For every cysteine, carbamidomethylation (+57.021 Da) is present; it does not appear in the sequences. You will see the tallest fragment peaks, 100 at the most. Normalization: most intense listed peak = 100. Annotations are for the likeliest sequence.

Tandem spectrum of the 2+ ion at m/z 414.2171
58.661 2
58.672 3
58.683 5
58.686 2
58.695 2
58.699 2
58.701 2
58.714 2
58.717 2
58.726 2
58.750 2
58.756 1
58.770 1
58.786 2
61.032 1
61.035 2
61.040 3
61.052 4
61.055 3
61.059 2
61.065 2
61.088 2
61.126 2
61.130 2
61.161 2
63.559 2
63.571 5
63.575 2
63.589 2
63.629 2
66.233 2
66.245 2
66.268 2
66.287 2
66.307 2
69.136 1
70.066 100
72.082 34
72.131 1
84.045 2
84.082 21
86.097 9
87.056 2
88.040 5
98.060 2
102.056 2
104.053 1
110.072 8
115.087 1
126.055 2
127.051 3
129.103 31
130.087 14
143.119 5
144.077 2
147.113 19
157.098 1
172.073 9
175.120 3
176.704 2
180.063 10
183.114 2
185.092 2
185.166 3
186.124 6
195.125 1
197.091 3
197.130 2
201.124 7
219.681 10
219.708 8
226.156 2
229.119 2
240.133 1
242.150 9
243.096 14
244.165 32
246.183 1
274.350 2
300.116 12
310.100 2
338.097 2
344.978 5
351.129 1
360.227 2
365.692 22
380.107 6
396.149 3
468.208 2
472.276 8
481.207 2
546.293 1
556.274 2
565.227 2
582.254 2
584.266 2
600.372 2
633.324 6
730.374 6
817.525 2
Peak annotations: P immonium 70.066, V immonium 72.082, E-H2O immonium 84.045, K-NH3 immonium 84.082, N immonium 87.056, E immonium 102.056, y1-H2O 129.103, y1-NH3 130.087, y1 147.113, y2 246.183, y3 360.227, y7^2 365.692, b5 468.208, y5 546.293, b6-NH3 565.227, b6 582.254, int PSGENV 584.266, y6 633.324, y7 730.374
Candidate: PPSGENVK (0.98)
Theoretical neutral mass: 826.4185 Da | Mass error: +1.4 ppm | Source protein: Aconitate hydratase, mitochondrial (mAcon1, Q9VIE8) | Position in protein: 556-563 | Organism: Drosophila melanogaster | Measured neutral mass: 826.420 Da | Specificity: one end was not made by the enzyme | Order taken from the database: G4-E5

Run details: The sample originates from Drosophila melanogaster. The sample: material: flight muscle. Cleaved with trypsin. Acquisition: HCD on Q Exactive HF.